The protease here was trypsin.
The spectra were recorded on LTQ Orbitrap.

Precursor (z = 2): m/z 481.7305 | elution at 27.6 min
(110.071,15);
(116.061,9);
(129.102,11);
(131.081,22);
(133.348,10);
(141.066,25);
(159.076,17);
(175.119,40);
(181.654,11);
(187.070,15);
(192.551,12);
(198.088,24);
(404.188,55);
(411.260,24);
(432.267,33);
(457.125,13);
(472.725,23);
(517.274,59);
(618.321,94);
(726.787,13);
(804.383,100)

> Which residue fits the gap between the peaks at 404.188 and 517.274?
They sit 113.086 apart, and that matches leucine or isoleucine (L/I) (residue mass 113.084).

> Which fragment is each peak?
175.119	y1
404.188	y3
517.274	y4
618.321	y5
804.383	y7
159.076	b2
141.066	b2-H2O
198.088	b3-H2O
131.081	a2
472.725	prec-H2O^2
187.070	GE internal

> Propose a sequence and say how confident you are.
GTGETINDR (prob. 99%)

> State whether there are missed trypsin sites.
No.

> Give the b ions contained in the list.
b2.